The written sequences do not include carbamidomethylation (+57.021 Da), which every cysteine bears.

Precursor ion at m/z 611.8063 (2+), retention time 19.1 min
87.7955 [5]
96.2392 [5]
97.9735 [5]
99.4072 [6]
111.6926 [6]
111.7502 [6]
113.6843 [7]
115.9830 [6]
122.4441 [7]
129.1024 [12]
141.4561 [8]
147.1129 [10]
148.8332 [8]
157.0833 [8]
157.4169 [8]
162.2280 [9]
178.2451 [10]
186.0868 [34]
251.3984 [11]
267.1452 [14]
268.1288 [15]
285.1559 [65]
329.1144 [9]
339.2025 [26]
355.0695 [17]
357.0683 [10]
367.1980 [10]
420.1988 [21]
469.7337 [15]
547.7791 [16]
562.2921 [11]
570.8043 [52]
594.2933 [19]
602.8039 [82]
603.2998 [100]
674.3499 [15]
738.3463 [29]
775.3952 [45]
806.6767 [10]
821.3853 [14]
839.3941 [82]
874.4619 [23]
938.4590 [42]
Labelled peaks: 147.1129 (y1 +K), 738.3463 (y6), 839.3941 (y7 +T), 420.1988 (y7 2+), 938.4590 (y8 +V), 469.7337 (y8 2+), 547.7791 (y10 2+ +GV), 186.0868 (b2 +QG), 285.1559 (b3 +V), 129.1024 (y1-H2O), 674.3499 (y6-CH4SO), 775.3952 (y7-CH4SO), 821.3853 (y7-H2O), 874.4619 (y8-CH4SO), 267.1452 (b3-H2O), 268.1288 (b3-NH3), 367.1980 (b4-NH3), 602.8039 (prec-H2O 2+), 603.2998 (prec-NH3 2+)
Top candidate: QGVVTSNKM(+15.99)DK
Posterior probability: 0.99
Share of listed intensity explained: 71%
Bonds covered: 6 of 10
Measured neutral mass: 1221.598 Da
Residues the ladder does not order: S6-D10

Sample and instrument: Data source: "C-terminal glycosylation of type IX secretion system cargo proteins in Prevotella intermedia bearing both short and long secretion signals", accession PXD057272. Species of origin: Prevotella intermedia ATCC 25611 = DSM 20706. Experimental condition: strain: ATCC 25611; medium: brain-heart infusion and tryptic soy broth with hemin, vitamin K and cysteine; time: 24 h growth. Peptides were produced with trypsin as the protease. Measured on Orbitrap Fusion Lumos.